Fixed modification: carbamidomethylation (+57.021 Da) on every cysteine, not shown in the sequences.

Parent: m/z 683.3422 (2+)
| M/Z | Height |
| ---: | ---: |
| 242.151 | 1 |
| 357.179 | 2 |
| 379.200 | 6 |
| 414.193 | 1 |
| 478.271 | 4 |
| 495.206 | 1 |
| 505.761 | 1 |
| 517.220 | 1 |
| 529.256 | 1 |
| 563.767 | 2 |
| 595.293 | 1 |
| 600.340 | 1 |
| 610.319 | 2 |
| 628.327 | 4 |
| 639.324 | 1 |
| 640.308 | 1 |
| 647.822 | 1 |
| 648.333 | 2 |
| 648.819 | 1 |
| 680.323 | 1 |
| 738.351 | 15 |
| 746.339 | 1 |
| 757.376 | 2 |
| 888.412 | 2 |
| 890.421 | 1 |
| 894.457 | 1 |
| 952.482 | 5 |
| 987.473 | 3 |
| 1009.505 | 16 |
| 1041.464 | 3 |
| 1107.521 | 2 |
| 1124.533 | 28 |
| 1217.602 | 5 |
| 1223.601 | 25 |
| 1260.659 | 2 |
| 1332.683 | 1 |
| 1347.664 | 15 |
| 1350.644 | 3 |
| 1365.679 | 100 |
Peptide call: AAVDGK[hydroxyisobutyryl]EMVTMK (prob. 90%)
Modified residues: hydroxyisobutyrylation on K6 | Formula: C57H100N14O20S2 | Calculated mass: 1364.6680 Da | Mass error: +1.4 ppm | Matched intensity: 82% | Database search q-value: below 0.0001 | Organism: Mus musculus | Residues whose order the peaks leave open: T10-K12
Annotated peaks:
* 1365.679 = precursor
* 1124.533 = y9
* 1223.601 = y10
* 1009.505 = y8
* 738.351 = y6
* 379.200 = y3
* 952.482 = y7
* 628.327 = b6
* 478.271 = y4
* 987.473 = b9
* 610.319 = b6-H2O
* 357.179 = b4
* 1107.521 = y9-NH3
* 888.412 = b8
* 757.376 = b7
* 647.822 = y11 2+
* 242.151 = b3
* 414.193 = b5

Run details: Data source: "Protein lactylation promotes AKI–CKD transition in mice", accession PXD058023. The sample was sourced from Mus musculus. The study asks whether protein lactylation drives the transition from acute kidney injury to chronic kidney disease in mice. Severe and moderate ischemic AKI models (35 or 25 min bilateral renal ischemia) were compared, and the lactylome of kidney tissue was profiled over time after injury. Conditions of this sample: material: kidney. Proteins were digested with trypsin. Acquisition instrument: timsTOF Pro. Fragment m/z values are singly charged equivalents where a charge could be assigned, and as recorded otherwise.